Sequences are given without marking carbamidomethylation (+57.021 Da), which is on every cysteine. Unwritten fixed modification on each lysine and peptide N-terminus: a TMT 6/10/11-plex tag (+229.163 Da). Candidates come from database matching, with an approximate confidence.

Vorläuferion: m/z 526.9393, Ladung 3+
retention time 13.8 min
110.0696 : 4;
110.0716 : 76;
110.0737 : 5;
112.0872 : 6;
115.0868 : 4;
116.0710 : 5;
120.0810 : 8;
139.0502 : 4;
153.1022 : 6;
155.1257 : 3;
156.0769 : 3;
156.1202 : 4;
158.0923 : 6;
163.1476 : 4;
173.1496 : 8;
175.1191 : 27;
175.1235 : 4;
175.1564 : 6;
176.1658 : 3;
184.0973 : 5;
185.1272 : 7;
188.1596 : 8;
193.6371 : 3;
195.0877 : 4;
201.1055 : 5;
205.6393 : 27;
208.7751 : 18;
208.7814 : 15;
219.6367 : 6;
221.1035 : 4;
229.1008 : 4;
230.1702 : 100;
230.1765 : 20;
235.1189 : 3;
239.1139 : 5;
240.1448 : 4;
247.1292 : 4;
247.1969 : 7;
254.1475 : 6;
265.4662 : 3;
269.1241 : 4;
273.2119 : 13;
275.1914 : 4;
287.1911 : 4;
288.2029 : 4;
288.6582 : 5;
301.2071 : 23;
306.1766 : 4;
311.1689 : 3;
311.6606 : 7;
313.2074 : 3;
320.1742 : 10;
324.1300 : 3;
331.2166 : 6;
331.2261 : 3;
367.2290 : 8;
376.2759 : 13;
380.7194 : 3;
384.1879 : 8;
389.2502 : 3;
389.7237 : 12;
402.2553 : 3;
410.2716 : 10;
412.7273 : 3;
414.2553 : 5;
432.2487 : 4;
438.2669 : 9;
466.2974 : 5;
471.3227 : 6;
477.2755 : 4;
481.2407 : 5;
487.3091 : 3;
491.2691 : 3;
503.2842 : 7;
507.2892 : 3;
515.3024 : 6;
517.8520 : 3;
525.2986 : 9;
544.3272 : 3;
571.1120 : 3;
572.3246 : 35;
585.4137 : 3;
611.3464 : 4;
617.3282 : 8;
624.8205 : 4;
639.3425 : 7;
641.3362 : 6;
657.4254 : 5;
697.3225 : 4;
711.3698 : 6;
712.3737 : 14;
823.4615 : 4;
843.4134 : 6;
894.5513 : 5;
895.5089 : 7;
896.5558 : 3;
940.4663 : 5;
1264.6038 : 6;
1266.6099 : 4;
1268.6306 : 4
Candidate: AHSNPMADHTLR
Assignment confidence: 99%
Next best: nothing close
Modifications: only the fixed ones
Chemical formula: C63[13C]4H108N21[15N]O20S
Calculated mass: 1577.7935 Da
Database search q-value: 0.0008
Protein match: tRNA (guanine-N(7)-)-methyltransferase (METTL1, Q9UBP6)
Ion assignments:
m/z 110.0716: H immonium
m/z 112.0872: R-NH3 immonium
m/z 158.0923: y1-NH3+
m/z 175.1191: y1+
m/z 219.6367: b2++
m/z 230.1702: whole tag
m/z 254.1475: b3-H2O++
m/z 273.2119: a1+
m/z 288.2029: y2+
m/z 301.2071: b1+
m/z 311.1689: b4-H2O++
m/z 311.6606: b4-NH3++
m/z 320.1742: b4++
m/z 324.1300: internal ADH
m/z 389.2502: y3+
m/z 410.2716: a2+
m/z 438.2669: b2+
m/z 507.2892: b3-H2O+
m/z 525.2986: b3+
m/z 611.3464: a4+
m/z 639.3425: b4+
m/z 641.3362: y5+
m/z 712.3737: y6+
m/z 843.4134: y7+
m/z 940.4663: y8+

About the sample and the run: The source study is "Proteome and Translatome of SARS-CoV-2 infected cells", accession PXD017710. Sample species: Homo sapiens. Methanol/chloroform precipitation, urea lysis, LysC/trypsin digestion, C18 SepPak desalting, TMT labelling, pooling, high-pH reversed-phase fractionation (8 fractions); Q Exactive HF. Sample conditions: run type: fraction series; material: cells; fraction: 7. Protein digestion was performed with trypsin. Measured on Q Exactive HF (HCD).